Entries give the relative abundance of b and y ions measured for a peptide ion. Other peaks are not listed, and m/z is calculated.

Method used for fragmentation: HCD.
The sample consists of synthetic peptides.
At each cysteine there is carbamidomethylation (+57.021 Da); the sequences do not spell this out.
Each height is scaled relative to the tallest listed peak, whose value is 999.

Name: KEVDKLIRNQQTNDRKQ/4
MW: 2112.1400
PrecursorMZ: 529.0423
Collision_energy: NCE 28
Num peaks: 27
147.08 133 y1
216.14 112 y3²⁺
357.21 32 b3
381.20 40 y6²⁺
408.91 36 b10³⁺
431.27 22 y3
451.59 70 b11³⁺
467.58 29 y11³⁺
472.24 141 b4
485.28 67 b12³⁺
505.28 76 y12³⁺
546.30 53 y4
547.98 402 y13³⁺
586.32 120 y14³⁺
600.34 36 b5
612.86 34 b10²⁺
613.67 91 b15³⁺
619.34 371 y15³⁺
644.33 52 y10²⁺
656.36 429 b16³⁺
660.34 154 y5
662.36 999 y16³⁺
676.89 85 b11²⁺
700.87 88 y11²⁺
757.41 55 y12²⁺
761.39 119 y6
841.94 43 b14²⁺

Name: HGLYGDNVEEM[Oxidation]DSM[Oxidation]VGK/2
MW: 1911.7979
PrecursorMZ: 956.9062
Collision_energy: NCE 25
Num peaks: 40
147.11 144 y1
195.09 995 b2
204.13 776 y2
303.20 427 y3
308.17 964 b3
450.24 184 y4
471.24 893 b4
528.26 221 b5
537.27 999 y5
631.26 43 b11²⁺
643.28 959 b6
652.30 202 y6
688.77 70 b12²⁺
732.29 138 b13²⁺
757.33 255 b7
799.33 243 y7
803.32 112 y14²⁺
805.81 173 b14²⁺
855.34 62 b15²⁺
856.39 839 b8
859.87 256 y15²⁺
883.85 66 b16²⁺
888.38 576 y16²⁺
928.38 507 y8
985.44 618 b9
1057.42 630 y9
1114.48 428 b10
1156.49 142 y10
1261.52 185 b11
1270.53 583 y11
1376.54 685 b12
1385.56 108 y12
1442.58 617 y13
1463.57 115 b13
1605.64 546 y14
1610.61 229 b14
1709.68 349 b15
1718.72 310 y15
1766.70 102 b16
1775.75 187 y16

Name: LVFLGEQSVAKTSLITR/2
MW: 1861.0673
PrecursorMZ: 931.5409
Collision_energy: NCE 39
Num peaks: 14
175.12 513 y1
213.16 999 b2
276.17 128 y2
360.23 247 b3
389.25 85 y3
502.33 109 y4
589.37 96 y5
690.41 307 y6
818.51 277 y7
889.55 321 y8
988.61 185 y9
1075.65 449 y10
1203.71 212 y11
1389.77 502 y13

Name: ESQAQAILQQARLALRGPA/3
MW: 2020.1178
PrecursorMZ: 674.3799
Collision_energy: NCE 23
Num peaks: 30
187.11 13 y2
217.08 23 b2
244.13 10 y3
345.14 73 b3
400.23 9 y4
416.18 92 b4
427.27 51 y8²⁺
462.79 64 y9²⁺
513.31 34 y5
526.82 116 y10²⁺
544.24 62 b5
584.35 20 y6
590.85 296 y11²⁺
615.27 54 b6
647.39 790 y12²⁺
662.85 12 b12²⁺
697.44 22 y7
703.93 646 y13²⁺
719.39 7 b13²⁺
728.36 38 b7
739.45 999 y14²⁺
754.91 6 b14²⁺
803.48 574 y15²⁺
839.00 470 y16²⁺
841.44 18 b8
889.51 4 b16²⁺
903.03 77 y17²⁺
946.54 8 y18²⁺
969.50 8 b9
1097.56 4 b10

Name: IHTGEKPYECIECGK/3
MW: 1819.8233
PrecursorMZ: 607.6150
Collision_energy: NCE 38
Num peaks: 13
147.11 263 y1
204.13 350 y2
251.15 999 b2
352.20 104 b3
364.16 512 y3
493.21 370 y4
578.24 88 y9²⁺
606.29 194 y5
766.32 326 y6
785.85 189 y13²⁺
895.36 260 y7
1058.43 127 y8
1155.48 637 y9

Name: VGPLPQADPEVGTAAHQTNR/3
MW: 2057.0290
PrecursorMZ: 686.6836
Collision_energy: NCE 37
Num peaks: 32
157.10 95 b2
175.12 156 y1
254.15 815 b3
289.16 65 y2
328.17 153 y5²⁺
363.69 48 y6²⁺
367.23 94 b4
390.21 172 y3
399.20 54 y7²⁺
449.73 28 y8²⁺
478.24 101 y9²⁺
518.27 316 y4
527.77 154 y10²⁺
592.29 44 y11²⁺
640.82 649 y12²⁺
655.33 359 y5
698.33 80 y13²⁺
726.36 338 y6
733.85 133 y14²⁺
778.41 34 b8
797.40 251 y7
797.88 28 y15²⁺
846.41 235 y16²⁺
898.45 200 y8
955.47 808 y9
1004.50 42 b10
1054.54 292 y10
1183.58 62 y11
1280.63 999 y12
1395.66 111 y13
1466.70 142 y14
1594.76 24 y15

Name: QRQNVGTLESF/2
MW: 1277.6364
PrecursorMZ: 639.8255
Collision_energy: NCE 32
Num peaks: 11
166.09 999 y1
253.12 570 y2
285.17 96 b2
382.16 55 y3
527.27 84 b4
626.34 168 b5
683.36 163 b6
784.41 404 b7
897.49 318 b8
1026.53 437 b9
1113.56 108 b10

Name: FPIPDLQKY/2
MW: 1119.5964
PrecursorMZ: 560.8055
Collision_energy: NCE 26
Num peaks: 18
182.08 59 y1
245.13 322 b2
310.18 93 y2
358.21 254 b3
382.20 59 y6²⁺
438.23 16 y3
438.74 89 y7²⁺
470.27 13 b8²⁺
487.27 259 y8²⁺
551.32 49 y4
570.29 48 b5
666.35 17 y5
683.38 42 b6
763.40 999 y6
811.43 152 b7
876.48 207 y7
939.53 55 b8
973.54 76 y8

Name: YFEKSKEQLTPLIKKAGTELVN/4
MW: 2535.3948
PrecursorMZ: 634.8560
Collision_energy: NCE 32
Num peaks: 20
133.06 999 y1
232.13 167 y2
311.14 330 b2
440.18 69 b3
451.23 16 b11³⁺
520.76 39 b8²⁺
627.82 253 b10²⁺
676.35 60 b11²⁺
688.39 39 b18³⁺
692.41 30 y13²⁺
731.40 231 b19³⁺
732.89 138 b12²⁺
769.10 211 b20³⁺
783.40 40 b6
789.43 56 b13²⁺
802.12 32 b21³⁺
853.48 44 b14²⁺
1040.50 22 b8
1096.60 25 b19²⁺
1254.64 108 b10

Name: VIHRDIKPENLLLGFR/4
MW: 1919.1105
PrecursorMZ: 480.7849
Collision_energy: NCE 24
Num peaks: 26
175.12 25 y1
213.16 47 b2
246.65 94 y4²⁺
303.19 20 y5²⁺
322.19 32 y2
350.22 13 b3
379.21 482 y3
401.56 28 b10³⁺
439.25 149 b11³⁺
476.95 56 b12³⁺
481.28 842 y8²⁺
492.29 994 y4
514.64 13 b13³⁺
524.31 12 y13³⁺
529.80 11 y9²⁺
544.81 23 b9²⁺
569.99 140 y14³⁺
601.84 280 b10²⁺
605.38 154 y5
607.69 49 y15³⁺
621.35 30 b5
658.38 999 b11²⁺
707.91 9 y12²⁺
714.92 341 b12²⁺
734.43 55 b6
862.53 12 b7

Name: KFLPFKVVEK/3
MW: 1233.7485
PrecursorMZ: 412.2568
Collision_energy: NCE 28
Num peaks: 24
147.11 316 y1
237.65 42 y4²⁺
276.16 244 y2
301.70 96 y5²⁺
375.22 422 y3
375.23 422 y6²⁺
381.24 10 b6²⁺
389.25 247 b3
423.76 999 y7²⁺
430.77 35 b7²⁺
474.29 715 y4
480.30 256 y8²⁺
480.31 256 b8²⁺
486.31 153 b4
544.83 31 b9²⁺
553.83 218 y9²⁺
602.39 310 y5
633.38 190 b5
749.46 138 y6
761.47 58 b6
846.51 481 y7
860.54 12 b7
959.59 13 y8
959.61 13 b8

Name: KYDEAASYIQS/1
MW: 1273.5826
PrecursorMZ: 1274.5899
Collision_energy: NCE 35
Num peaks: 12
234.11 169 y2
292.17 173 b2
347.19 60 y3
407.19 527 b3
510.26 19 y4
536.24 303 b4
607.27 612 b5
678.31 908 b6
765.34 676 b7
928.40 999 b8
1041.49 634 b9
1169.55 214 b10

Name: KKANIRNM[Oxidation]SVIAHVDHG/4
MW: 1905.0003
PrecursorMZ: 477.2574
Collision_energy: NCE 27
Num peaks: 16
129.10 999 b2²⁺
213.10 110 y2
282.63 273 y5²⁺
318.15 145 y6²⁺
328.13 140 y3
353.86 80 b9³⁺
427.19 291 y4
467.74 121 y9²⁺
550.61 542 y15³⁺
564.25 310 y5
565.31 127 b15³⁺
579.82 390 b10²⁺
593.31 780 y16³⁺
635.29 215 y6
671.88 224 b12²⁺
748.37 123 y7

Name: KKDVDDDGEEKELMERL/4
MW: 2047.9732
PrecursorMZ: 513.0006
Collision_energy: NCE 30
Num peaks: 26
129.10 999 b2²⁺
132.10 641 y1
274.65 34 y4²⁺
288.20 107 y2
293.66 115 b5²⁺
331.19 38 y5²⁺
351.18 132 b6²⁺
372.22 41 b3
408.69 113 b7²⁺
417.25 332 y3
459.76 110 y7²⁺
471.29 60 b4
501.72 53 b9²⁺
524.28 220 y8²⁺
548.29 516 y4
586.32 90 b5
588.80 113 y9²⁺
617.31 795 y10²⁺
630.29 96 b11²⁺
640.97 68 y16³⁺
661.37 360 y5
674.82 386 y11²⁺
694.81 111 b12²⁺
732.34 322 y12²⁺
789.85 60 y13²⁺
790.41 195 y6